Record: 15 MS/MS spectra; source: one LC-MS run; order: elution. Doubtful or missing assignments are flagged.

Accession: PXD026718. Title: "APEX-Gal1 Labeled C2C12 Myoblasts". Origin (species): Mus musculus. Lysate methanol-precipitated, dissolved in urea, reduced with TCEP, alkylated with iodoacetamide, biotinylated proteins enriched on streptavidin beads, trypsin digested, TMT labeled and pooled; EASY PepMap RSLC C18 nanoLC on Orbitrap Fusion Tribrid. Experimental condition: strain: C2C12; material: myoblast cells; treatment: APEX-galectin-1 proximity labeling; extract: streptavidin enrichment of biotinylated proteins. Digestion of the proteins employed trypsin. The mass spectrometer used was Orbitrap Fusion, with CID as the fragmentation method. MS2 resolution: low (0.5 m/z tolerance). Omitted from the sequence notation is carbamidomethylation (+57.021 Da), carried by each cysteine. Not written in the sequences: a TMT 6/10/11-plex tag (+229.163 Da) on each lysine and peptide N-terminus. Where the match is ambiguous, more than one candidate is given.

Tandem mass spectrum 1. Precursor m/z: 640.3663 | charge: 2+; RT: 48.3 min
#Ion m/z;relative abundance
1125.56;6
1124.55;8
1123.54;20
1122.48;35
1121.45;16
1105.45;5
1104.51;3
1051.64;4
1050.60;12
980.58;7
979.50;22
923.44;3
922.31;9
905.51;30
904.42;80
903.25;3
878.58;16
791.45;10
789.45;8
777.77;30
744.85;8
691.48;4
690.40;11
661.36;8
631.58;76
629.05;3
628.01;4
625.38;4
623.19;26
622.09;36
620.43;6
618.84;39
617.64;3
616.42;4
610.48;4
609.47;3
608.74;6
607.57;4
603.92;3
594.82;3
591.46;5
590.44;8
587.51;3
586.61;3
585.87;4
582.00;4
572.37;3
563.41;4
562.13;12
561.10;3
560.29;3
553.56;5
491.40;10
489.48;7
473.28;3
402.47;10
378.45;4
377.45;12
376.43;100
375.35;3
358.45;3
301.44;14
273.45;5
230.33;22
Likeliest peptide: ATSTAQDK
ID confidence: 0.99
Explained peaks: 301.44 is b1, 358.45 is y1-H2O, 376.43 is y1, 377.45 is y1 isotope, 402.47 is b2, 473.28 is y2-H2O, 489.48 is b3, 491.40 is y2, 572.37 is b4-H2O, 590.44 is b4, 631.58 is precursor-H2O 2+, 661.36 is b5, 690.40 is y4, 691.48 is y4 isotope, 789.45 is b6, 791.45 is y5, 878.58 is y6, 904.42 is b7, 905.51 is b7 isotope, 979.50 is y7, 980.58 is y7 isotope

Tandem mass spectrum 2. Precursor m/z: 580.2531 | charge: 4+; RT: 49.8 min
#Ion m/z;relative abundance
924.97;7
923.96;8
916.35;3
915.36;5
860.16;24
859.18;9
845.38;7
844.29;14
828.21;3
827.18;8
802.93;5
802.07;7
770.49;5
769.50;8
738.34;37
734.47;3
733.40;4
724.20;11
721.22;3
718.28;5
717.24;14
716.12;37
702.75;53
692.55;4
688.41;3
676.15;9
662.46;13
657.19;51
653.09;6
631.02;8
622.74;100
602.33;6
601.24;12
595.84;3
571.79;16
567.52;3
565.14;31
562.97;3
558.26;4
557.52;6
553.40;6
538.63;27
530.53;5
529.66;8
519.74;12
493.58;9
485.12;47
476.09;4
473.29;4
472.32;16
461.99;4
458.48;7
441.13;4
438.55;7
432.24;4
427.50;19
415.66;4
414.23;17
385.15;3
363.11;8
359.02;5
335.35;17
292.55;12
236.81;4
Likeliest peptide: RGPALEDCDCAQDEHCR
ID confidence: 0.99
Explained peaks: 335.35 is y2, 363.11 is b5 2+, 427.50 is b6 2+, 472.32 is y3, 473.29 is y3 isotope, 485.12 is b7 2+, 538.63 is y8 2+, 565.14 is b8 2+, 595.84 is y9 2+, 601.24 is y4, 602.33 is y4 isotope, 622.74 is b9 2+, 676.15 is y10 2+, 702.75 is b10 2+, 716.12 is y5, 717.24 is y5 isotope, 724.20 is y11-H2O 2+ or b5, 733.40 is y11 2+, 802.07 is b12 2+, 844.29 is y6, 845.38 is y6 isotope, 859.18 is b13 2+, 915.36 is y7, 916.35 is y7 isotope, 923.96 is b14 2+

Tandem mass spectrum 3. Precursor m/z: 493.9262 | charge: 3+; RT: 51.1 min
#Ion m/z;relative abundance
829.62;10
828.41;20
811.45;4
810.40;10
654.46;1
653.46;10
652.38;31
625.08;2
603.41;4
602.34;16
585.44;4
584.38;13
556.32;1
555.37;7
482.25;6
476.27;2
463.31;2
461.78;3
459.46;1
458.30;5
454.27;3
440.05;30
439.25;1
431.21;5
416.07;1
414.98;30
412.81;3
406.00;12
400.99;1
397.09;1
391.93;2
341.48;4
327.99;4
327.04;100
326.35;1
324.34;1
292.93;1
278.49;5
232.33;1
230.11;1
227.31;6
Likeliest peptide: DLPSADSVQYR
ID confidence: 0.85
Next best: something unlisted (prob. 0.15)
Explained peaks: 327.04 is y5 2+, 406.00 is b6-H2O 2+, 414.98 is b6 2+, 454.27 is y8-H2O 2+, 463.31 is y8 2+, 555.37 is b3, 556.32 is b3 isotope, 652.38 is y5, 810.40 is b6-H2O, 811.45 is b6-H2O isotope, 828.41 is b6

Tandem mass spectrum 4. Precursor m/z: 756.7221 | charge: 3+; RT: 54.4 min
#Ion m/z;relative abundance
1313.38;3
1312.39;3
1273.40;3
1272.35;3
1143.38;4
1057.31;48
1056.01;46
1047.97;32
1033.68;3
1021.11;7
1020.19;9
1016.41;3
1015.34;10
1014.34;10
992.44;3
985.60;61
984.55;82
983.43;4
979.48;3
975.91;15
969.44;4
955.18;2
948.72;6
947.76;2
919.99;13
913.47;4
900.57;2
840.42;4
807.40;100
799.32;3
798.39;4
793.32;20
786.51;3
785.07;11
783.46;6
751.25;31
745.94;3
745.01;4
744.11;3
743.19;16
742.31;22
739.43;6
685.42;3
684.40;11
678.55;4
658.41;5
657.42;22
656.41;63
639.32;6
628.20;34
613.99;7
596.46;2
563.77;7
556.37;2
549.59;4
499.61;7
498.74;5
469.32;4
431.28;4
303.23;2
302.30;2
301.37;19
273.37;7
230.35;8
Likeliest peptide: APASQVGREETQEPQGAQR
ID confidence: 0.99
Explained peaks: 273.37 is a1, 301.37 is b1, 431.28 is y4, 469.32 is b3, 556.37 is b4, 628.20 is b10 2+, 639.32 is y6-NH3, 656.41 is y6, 657.42 is y6 isotope, 678.55 is b11 2+, 684.40 is b5, 685.42 is b5 isotope, 742.31 is b12 2+, 783.46 is b6, 793.32 is y14 2+, 807.40 is b13 2+, 840.42 is b7, 900.57 is y16 2+, 913.47 is y8, 975.91 is y18-H2O 2+ or y18-NH3 2+, 979.48 is b8-NH3, 983.43 is b17 2+, 984.55 is y18 2+, 1014.34 is y9, 1047.97 is b18 2+

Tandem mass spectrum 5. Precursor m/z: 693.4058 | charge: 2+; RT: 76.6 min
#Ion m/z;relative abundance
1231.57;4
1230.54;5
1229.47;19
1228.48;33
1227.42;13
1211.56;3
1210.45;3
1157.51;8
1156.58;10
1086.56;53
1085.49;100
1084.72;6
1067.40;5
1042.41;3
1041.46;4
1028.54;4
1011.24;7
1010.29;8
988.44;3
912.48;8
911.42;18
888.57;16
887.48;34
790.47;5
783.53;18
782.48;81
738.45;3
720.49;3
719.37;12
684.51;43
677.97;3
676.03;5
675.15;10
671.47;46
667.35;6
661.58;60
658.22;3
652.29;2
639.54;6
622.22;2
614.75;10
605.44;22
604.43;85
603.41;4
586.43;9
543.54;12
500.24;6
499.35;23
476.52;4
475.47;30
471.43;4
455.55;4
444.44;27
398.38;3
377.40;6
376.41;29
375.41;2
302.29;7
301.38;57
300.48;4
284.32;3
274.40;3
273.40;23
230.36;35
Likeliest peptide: APTPADEVK
ID confidence: 0.99
Explained peaks: 273.40 is a1, 301.38 is b1, 376.41 is y1, 377.40 is y1 isotope, 398.38 is b2, 444.44 is y6 2+, 471.43 is a3, 475.47 is y2, 476.52 is y2 isotope, 499.35 is b3, 500.24 is b3 isotope, 543.54 is y8 2+, 586.43 is y3-H2O, 604.43 is y3, 605.44 is y3 isotope, 667.35 is b5, 684.51 is precursor-H2O 2+, 719.37 is y4, 720.49 is y4 isotope, 782.48 is b6, 783.53 is b6 isotope, 790.47 is y5, 887.48 is y6, 888.57 is y6 isotope, 911.42 is b7, 912.48 is b7 isotope, 1085.49 is y8, 1086.56 is y8 isotope

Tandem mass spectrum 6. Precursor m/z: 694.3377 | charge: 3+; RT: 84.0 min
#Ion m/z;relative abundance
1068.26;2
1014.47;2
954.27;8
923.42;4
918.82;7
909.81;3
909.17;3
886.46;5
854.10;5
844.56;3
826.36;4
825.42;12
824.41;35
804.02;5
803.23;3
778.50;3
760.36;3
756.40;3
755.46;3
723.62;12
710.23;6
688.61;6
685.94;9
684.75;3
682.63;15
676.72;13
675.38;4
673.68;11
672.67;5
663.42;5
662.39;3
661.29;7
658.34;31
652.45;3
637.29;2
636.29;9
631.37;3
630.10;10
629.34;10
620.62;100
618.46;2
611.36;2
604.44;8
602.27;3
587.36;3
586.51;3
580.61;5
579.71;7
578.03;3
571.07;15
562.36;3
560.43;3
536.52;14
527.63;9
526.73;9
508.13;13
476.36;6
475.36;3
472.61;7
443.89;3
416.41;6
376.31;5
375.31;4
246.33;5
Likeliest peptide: TSSVGPGAGAGSVMGCTEAR
ID confidence: 0.99
Explained peaks: 246.33 is y2, 375.31 is y3, 476.36 is y4, 508.13 is b10 2+, 536.52 is b11 2+, 571.07 is b12-H2O 2+, 604.44 is b4, 620.62 is b13-H2O 2+, 629.34 is b13 2+, 636.29 is y5, 637.29 is y5 isotope, 675.38 is y6-H2O, 685.94 is b14-H2O 2+, 723.62 is b15 2+, 824.41 is y7, 825.42 is y7 isotope, 854.10 is b17 2+, 886.46 is b8, 923.42 is y8

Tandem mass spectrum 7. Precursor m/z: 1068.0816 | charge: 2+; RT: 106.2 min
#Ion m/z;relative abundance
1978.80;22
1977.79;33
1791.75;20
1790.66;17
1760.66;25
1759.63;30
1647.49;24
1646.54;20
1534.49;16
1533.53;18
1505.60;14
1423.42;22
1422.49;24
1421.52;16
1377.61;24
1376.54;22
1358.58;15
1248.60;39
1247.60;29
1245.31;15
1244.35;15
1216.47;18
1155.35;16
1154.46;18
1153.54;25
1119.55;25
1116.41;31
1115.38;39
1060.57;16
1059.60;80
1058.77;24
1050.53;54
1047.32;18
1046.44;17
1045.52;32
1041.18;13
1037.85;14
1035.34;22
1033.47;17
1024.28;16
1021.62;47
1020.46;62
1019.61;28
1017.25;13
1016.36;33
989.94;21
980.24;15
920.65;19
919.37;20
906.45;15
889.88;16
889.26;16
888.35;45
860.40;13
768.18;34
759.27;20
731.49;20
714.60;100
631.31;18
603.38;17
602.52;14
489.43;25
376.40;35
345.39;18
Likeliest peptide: DGTQQEGAVTSTELLK
ID confidence: 0.99
Explained peaks: 489.43 is y2, 602.52 is y3, 631.31 is b4, 731.49 is y4, 759.27 is b5, 860.40 is a6, 888.35 is b6, 889.26 is b6 isotope, 919.37 is y6, 1016.36 is b8, 1017.25 is b8 isotope, 1020.46 is y7, 1021.62 is y7 isotope, 1058.77 is precursor-H2O 2+, 1115.38 is b9, 1116.41 is b9 isotope, 1119.55 is y8, 1216.47 is b10, 1247.60 is y10, 1358.58 is y11-H2O, 1376.54 is y11 or a12, 1505.60 is a13, 1533.53 is b13, 1534.49 is b13 isotope, 1646.54 is b14, 1647.49 is b14 isotope, 1759.63 is b15, 1760.66 is b15 isotope

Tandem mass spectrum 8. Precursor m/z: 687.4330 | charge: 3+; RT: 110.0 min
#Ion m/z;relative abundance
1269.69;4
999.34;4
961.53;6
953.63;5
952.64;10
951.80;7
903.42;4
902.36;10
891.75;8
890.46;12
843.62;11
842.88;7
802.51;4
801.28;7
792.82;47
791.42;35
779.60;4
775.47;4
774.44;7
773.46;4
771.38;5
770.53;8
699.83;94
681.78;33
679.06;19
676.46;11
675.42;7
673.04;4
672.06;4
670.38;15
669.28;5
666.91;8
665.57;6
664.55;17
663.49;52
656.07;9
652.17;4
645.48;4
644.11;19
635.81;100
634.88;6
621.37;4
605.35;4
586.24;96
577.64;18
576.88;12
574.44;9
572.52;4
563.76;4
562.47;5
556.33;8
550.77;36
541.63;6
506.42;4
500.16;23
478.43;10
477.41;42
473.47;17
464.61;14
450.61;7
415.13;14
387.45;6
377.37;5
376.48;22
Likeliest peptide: KLQVATAVQWTK
ID confidence: 0.99
Explained peaks: 376.48 is y1, 377.37 is y1 isotope, 415.13 is b3 2+, 464.61 is b4 2+, 477.41 is y2, 478.43 is y2 isotope, 500.16 is b5 2+, 550.77 is b6 2+, 576.88 is b7-H2O 2+, 586.24 is b7 2+, 635.81 is b8 2+, 645.48 is y3-H2O, 663.49 is y3, 664.55 is y3 isotope, 681.78 is precursor-H2O 3+, 699.83 is b9 2+, 773.46 is y4-H2O, 774.44 is y4-NH3, 775.47 is y4-NH3 isotope, 791.42 is y4, 792.82 is b10 2+, 890.46 is y5, 961.53 is y6

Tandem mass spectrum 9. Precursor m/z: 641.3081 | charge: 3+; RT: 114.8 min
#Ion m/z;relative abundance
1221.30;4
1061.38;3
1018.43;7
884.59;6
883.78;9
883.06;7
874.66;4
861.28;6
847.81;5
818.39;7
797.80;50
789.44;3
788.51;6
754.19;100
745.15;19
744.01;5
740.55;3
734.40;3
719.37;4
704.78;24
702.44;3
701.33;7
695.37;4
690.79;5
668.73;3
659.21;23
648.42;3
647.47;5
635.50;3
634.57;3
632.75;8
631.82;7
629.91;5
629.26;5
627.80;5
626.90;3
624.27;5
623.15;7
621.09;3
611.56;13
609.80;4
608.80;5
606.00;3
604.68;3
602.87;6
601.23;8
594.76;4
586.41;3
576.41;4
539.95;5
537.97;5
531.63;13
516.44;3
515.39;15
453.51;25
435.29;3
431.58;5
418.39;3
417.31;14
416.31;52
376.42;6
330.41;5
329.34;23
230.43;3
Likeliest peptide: TCIDVNECWVSPGR
ID confidence: 0.99
Explained peaks: 329.34 is y3, 416.31 is y4, 417.31 is y4 isotope, 515.39 is y5, 516.44 is y5 isotope, 531.63 is b7 2+, 576.41 is a3, 586.41 is b3-H2O, 611.56 is b8 2+, 704.78 is b9 2+, 719.37 is b4, 745.15 is b10-H2O 2+, 754.19 is b10 2+, 797.80 is b11 2+, 818.39 is b5, 861.28 is y7

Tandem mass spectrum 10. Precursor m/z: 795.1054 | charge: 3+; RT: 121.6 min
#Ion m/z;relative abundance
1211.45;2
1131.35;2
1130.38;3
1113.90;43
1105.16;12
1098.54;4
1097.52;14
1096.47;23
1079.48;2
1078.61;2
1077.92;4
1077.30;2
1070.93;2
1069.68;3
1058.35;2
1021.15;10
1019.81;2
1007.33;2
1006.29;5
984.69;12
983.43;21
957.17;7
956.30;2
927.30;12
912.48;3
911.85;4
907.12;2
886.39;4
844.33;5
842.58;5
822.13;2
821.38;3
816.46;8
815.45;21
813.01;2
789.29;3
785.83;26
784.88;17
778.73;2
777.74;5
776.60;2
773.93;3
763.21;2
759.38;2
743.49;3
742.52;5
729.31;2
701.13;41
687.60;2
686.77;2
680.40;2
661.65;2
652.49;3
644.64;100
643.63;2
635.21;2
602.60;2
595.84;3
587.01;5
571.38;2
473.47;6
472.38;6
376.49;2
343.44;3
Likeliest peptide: LEVEDKDLPGSPNWVAR
ID confidence: 0.99
Explained peaks: 343.44 is b1, 472.38 is b2, 587.01 is b6 2+, 644.64 is b7 2+, 701.13 is b8 2+, 742.52 is y6, 784.88 is y12 2+, 789.29 is precursor-H2O 3+, 815.45 is b5, 816.46 is b5 isotope, 821.38 is b11 2+, 842.58 is y13 2+, 886.39 is y8, 907.12 is y14 2+, 927.30 is b13 2+, 983.43 is y9, 1021.15 is y16 2+, 1069.68 is b15 2+, 1078.61 is y10-H2O, 1079.48 is y10-H2O isotope, 1096.47 is y10, 1097.52 is y10 isotope, 1105.16 is b16 2+

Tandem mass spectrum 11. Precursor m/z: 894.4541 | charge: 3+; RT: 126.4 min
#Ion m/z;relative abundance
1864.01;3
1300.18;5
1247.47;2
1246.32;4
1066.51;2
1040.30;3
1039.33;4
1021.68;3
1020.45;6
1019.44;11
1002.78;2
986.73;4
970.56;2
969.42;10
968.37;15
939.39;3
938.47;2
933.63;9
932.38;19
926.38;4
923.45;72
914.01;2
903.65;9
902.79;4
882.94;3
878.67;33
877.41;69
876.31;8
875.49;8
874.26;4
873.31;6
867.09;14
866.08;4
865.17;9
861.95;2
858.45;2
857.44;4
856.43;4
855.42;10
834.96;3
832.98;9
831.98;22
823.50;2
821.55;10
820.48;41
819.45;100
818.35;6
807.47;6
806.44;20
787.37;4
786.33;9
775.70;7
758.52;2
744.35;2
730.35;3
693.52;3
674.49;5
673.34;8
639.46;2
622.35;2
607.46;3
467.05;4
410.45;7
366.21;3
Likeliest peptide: GGDYALAPGSQTSDLSLPDCKA
ID confidence: 0.90
Explained peaks: 607.46 is y3, 622.35 is b4, 806.44 is b6, 807.47 is b6 isotope, 819.45 is y5, 820.48 is y5 isotope, 831.98 is b15 2+, 875.49 is b16 2+, 877.41 is b7, 902.79 is y15 2+, 923.45 is b17-H2O 2+, 932.38 is y6, 938.47 is y16 2+, 1019.44 is y7, 1020.45 is y7 isotope

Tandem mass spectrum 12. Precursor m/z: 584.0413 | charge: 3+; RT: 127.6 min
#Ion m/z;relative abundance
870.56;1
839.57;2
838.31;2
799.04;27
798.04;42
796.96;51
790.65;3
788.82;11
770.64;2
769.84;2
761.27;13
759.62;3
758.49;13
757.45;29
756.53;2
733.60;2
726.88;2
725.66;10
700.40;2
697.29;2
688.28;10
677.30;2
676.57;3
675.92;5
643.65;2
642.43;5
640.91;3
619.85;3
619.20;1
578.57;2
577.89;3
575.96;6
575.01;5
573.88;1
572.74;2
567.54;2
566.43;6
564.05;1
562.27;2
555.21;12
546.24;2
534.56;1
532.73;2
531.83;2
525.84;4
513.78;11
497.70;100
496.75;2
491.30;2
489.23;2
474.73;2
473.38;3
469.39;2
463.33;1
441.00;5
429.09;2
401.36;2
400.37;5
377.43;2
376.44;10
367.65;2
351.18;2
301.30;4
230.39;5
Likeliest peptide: AVLEDIFKK
ID confidence: 0.99
Explained peaks: 301.30 is b1, 376.44 is y1, 377.43 is y1 isotope, 400.37 is b2, 401.36 is b2 isotope, 497.70 is y4 2+, 555.21 is y5 2+, 642.43 is b4, 675.92 is y7 2+, 688.28 is b8 2+, 725.66 is y8 2+, 733.60 is y2, 757.45 is b5, 758.49 is b5 isotope

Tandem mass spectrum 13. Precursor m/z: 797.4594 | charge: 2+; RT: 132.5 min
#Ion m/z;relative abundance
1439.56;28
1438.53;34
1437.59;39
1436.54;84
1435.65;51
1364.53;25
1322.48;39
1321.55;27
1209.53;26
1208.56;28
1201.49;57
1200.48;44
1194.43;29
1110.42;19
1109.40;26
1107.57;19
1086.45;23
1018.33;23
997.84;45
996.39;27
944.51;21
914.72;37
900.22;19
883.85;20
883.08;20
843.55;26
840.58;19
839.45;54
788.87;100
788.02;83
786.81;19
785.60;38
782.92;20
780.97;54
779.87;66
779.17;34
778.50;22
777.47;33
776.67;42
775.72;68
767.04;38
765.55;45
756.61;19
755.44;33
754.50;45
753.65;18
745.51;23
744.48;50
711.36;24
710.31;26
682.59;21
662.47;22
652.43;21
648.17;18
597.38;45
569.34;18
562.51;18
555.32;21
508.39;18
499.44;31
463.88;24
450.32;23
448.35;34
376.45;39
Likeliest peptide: GLSSGLVTAALYGR
ID confidence: 0.60
Next best: YGFIEGNVVIPR via the M+1 peak (prob. 0.20); something unlisted (prob. 0.20)
Explained peaks for the first candidate: 376.45 is y7 2+, 508.39 is y4, 744.48 is b6, 745.51 is b6 isotope, 788.87 is precursor-H2O 2+, 843.55 is b7, 944.51 is b8, 1086.45 is b10, 1107.57 is y11, 1194.43 is y12

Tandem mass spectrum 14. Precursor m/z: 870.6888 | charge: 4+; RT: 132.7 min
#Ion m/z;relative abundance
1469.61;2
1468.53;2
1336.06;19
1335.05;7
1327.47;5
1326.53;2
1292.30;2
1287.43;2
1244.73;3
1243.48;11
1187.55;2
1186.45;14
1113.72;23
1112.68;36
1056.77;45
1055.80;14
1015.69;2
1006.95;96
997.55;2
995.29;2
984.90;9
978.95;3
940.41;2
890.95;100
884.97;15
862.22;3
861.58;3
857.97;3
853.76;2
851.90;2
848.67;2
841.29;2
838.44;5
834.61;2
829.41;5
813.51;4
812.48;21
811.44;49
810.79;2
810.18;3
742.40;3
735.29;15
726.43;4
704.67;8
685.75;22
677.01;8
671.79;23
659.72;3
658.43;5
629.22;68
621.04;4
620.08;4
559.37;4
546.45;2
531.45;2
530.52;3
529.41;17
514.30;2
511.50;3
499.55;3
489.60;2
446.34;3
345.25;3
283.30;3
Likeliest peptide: DPSPGQPSNFIVPFQEQAWQRPDGQPATR
ID confidence: 0.90
Explained peaks: 345.25 is b1, 529.41 is b3, 530.52 is b3 isotope, 629.22 is y6, 671.79 is y17 3+, 685.75 is b11 2+, 726.43 is y7-H2O, 735.29 is b12 2+, 811.44 is b6, 812.48 is b6 isotope, 841.29 is y8, 984.90 is y26 3+, 997.55 is y9, 1006.95 is y17 2+, 1055.80 is y18 2+, 1112.68 is y19 2+, 1186.45 is y20 2+, 1243.48 is y21 2+

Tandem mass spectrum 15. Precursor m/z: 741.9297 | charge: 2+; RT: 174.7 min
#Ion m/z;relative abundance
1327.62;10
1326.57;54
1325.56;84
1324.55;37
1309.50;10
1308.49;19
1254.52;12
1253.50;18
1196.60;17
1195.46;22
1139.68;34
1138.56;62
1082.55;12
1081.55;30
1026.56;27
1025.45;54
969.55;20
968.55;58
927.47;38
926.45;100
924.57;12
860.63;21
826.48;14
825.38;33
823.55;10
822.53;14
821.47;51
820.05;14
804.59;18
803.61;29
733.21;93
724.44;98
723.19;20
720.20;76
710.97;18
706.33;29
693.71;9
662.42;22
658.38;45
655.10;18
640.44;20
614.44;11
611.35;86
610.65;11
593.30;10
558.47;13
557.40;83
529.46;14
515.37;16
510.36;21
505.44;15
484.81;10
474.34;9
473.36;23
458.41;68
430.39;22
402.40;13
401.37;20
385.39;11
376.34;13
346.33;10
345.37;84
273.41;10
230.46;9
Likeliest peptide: DLVTYFLNLR
ID confidence: 0.99
Explained peaks: 345.37 is b1, 430.39 is a2, 458.41 is b2, 515.37 is y4, 529.46 is a3, 557.40 is b3, 558.47 is b3 isotope, 640.44 is b4-H2O, 658.38 is b4, 662.42 is y5, 733.21 is precursor-H2O 2+, 821.47 is b5, 822.53 is b5 isotope, 825.38 is y6, 826.48 is y6 isotope, 926.45 is y7, 927.47 is y7 isotope, 968.55 is b6, 969.55 is b6 isotope, 1025.45 is y8, 1026.56 is y8 isotope, 1081.55 is b7, 1082.55 is b7 isotope, 1138.56 is y9, 1139.68 is y9 isotope, 1195.46 is b8, 1196.60 is b8 isotope